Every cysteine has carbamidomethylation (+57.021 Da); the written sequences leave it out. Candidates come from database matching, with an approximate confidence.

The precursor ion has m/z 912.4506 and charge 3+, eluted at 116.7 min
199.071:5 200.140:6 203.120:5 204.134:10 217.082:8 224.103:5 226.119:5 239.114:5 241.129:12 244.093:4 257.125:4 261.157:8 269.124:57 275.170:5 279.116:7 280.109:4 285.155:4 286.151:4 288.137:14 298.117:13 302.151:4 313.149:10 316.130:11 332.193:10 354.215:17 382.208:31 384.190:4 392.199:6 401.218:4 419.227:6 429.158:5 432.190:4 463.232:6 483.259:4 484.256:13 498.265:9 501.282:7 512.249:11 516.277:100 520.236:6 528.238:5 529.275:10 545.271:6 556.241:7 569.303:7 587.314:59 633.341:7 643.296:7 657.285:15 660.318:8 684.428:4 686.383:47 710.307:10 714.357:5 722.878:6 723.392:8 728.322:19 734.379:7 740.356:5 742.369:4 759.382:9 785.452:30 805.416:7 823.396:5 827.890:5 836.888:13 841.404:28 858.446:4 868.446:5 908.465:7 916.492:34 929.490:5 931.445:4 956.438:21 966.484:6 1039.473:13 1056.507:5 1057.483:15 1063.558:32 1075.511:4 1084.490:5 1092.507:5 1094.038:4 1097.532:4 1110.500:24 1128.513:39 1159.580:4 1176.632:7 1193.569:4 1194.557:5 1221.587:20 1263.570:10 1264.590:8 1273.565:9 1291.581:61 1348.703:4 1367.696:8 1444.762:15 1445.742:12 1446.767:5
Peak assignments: 204.134 -> y2 +GK, 275.170 -> y3 +A, 332.193 -> y4 +G, 419.227 -> y5 +S, 516.277 -> y6 +P, 587.314 -> y7 +A, 686.383 -> y8 +V, 785.452 -> y9 +V, 916.492 -> y10 +M, 1063.558 -> y11 +F, 1444.762 -> y15, 722.878 -> y15^2+, 217.082 -> b2 +SE, 556.241 -> b5 +TTH, 657.285 -> b6 +T, 728.322 -> b7 +A, 841.404 -> b8 +I, 956.438 -> b9 +D, 1057.483 -> b10 +T, 1128.513 -> b11 +A, 1291.581 -> b12 +Y, 836.888 -> b16^2+, 401.218 -> y5-H2O, 498.265 -> y6-H2O, 569.303 -> y7-H2O, 285.155 -> y7-H2O^2+, 199.071 -> b2-H2O, 710.307 -> b7-H2O, 823.396 -> b8-H2O, 1039.473 -> b10-H2O, 520.236 -> b10-H2O^2+, 1110.500 -> b11-H2O, 1273.565 -> b12-H2O, 827.890 -> b16-H2O^2+, 1193.569 -> b23-H2O^2+, 528.238 -> a5, 239.114 -> int TH, 269.124 -> int PGN, 279.116 -> int FM, 313.149 -> int APSG, 382.208 -> int PGNL, 392.199 -> int LFM, 432.190 -> int YPGN, 529.275 -> int PGNLF, 660.318 -> int PGNLFM
Best match: SETTHTAIDTAYPGNLFMVVAPSGAGK (0.99)
Formula: C120H187N31O40S; Calculated mass: 2734.3272 Da; Precursor mass error: +1.0 ppm; Bond coverage: 19 of 26; Measured neutral mass: 2734.330 Da

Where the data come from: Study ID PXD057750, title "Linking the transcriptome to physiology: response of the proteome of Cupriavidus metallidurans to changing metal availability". The biological material was derived from Cupriavidus metallidurans CH34. Conditions of this sample: medium: Tris-buffered mineral salt medium with sodium gluconate. The peptides result from digestion with trypsin. Instrument: Orbitrap Exploris 480, HCD.